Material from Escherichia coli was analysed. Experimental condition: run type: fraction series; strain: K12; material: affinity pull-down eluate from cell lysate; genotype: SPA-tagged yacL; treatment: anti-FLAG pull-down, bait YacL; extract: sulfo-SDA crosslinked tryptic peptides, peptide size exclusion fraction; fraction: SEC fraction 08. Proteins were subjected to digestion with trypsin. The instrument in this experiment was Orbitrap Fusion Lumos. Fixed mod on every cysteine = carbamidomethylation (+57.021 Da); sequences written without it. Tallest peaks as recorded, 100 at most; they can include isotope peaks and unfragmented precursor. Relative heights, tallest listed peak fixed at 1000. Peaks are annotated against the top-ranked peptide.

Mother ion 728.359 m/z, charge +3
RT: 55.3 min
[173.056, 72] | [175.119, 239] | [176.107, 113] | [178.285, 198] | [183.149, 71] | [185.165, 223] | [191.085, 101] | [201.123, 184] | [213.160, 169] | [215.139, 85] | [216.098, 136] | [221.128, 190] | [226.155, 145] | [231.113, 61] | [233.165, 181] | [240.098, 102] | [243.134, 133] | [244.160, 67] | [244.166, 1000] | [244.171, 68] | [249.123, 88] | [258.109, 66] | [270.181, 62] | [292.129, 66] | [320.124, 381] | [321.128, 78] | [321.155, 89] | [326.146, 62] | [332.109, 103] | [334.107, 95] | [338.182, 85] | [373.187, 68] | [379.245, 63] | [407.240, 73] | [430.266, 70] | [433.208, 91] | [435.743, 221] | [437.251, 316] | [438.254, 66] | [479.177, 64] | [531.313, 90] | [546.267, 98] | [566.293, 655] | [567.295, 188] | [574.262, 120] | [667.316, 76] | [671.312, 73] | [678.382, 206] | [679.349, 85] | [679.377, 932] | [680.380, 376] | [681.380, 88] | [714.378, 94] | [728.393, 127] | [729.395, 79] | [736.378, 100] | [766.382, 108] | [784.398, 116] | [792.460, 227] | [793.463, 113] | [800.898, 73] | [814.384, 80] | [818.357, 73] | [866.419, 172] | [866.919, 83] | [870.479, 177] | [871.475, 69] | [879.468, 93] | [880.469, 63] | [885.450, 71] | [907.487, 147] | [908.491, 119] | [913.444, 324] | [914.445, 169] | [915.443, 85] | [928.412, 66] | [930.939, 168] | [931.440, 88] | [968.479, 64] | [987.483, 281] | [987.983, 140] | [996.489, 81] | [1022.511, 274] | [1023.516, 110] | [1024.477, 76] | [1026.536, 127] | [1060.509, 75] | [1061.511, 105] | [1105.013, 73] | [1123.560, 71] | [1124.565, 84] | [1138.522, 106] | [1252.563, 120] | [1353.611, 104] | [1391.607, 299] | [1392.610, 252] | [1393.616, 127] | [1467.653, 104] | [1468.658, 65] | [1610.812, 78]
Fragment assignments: y5 (679.38); y4 (566.29); y5 M+1 (680.38); b8 (913.44); y3 (437.25); b12 (1391.61); y8 (1022.51); b12 M+1 (1392.61); y1 (175.12); y6 (792.46); a2 (221.13); y4 M+1 (567.30); b8 M+1 (914.45); y7 (907.49); b12 M+2 (1393.62); b5 (574.26); y7 M+1 (908.49); b7 (784.40); y6 M+1 (793.46); y8 M+1 (1023.52); b7-H2O (766.38); TDD internal (332.11); a5 (546.27); y2-NH3 (321.16); b2 (249.12); y5 M+2 (681.38); y2 (338.18); b8 M+2 (915.44); y9 M+1 (1124.57); b9 (1060.51); b6 (671.31); a8 (885.45); y9 (1123.56); y3 M+1 (438.25); FTDD internal (479.18); TSH internal (326.15); b2-H2O (231.11)
Sequence: FTTSHPIEFTDDIIEVYR [very high, 99%]
Formula: C100H147N23O32; Theoretical neutral mass: 2182.0582 Da; Intensity explained: 46%; Bonds covered: 14 of 17; Source protein: tRNA-2-methylthio-N(6)-dimethylallyladenosine synthase (miaB, P0AEI3); Protein's organism: Escherichia coli; Observed mass: 2182.055 Da; Order taken from the database: F1-T2, T3-H5